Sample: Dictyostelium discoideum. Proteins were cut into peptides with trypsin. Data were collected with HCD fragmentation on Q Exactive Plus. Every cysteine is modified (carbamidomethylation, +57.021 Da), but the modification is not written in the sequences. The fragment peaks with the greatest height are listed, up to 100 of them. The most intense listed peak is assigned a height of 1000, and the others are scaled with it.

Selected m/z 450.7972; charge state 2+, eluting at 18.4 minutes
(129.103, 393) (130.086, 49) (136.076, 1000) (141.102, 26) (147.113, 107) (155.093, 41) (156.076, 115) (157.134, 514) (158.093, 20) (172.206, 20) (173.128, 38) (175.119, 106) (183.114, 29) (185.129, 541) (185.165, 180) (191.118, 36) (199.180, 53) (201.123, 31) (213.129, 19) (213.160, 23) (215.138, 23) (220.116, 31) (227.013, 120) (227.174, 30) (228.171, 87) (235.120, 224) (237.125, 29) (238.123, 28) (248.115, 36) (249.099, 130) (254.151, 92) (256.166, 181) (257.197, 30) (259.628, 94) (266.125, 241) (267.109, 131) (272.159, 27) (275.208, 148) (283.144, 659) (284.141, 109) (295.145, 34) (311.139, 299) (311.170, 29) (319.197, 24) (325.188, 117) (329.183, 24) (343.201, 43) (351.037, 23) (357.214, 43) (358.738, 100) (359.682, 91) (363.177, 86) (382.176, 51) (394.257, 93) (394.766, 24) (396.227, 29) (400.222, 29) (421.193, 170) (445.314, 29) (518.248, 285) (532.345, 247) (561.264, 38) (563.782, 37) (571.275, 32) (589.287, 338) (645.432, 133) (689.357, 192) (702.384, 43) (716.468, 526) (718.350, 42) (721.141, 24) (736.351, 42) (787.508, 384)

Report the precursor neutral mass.
899.580 Da, found by subtracting 1.00728 from the m/z and multiplying the difference by 2.

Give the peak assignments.
- 147.113: y1
- 275.208: y2
- 445.314: y4
- 532.345: y5
- 645.432: y6
- 716.468: y7
- 358.738: y7^2
- 787.508: y8
- 394.257: y8^2
- 185.129: b2
- 256.166: b3
- 129.103: y1-H2O
- 130.086: y1-NH3
- 257.197: y2-H2O
- 157.134: a2
- 228.171: a3
- 254.151: internal ALS-H2O
- 272.159: internal ALS
- 343.201: internal AALS

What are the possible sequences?
1. IAALSAVKK, firm

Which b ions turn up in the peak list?
b2 and b3.

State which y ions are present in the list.
y1, y2, y4, y5, y6, y7 and y8.

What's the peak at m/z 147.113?
Assignment for m/z 147.113: y1, i.e. the last residue (K), charge 1+.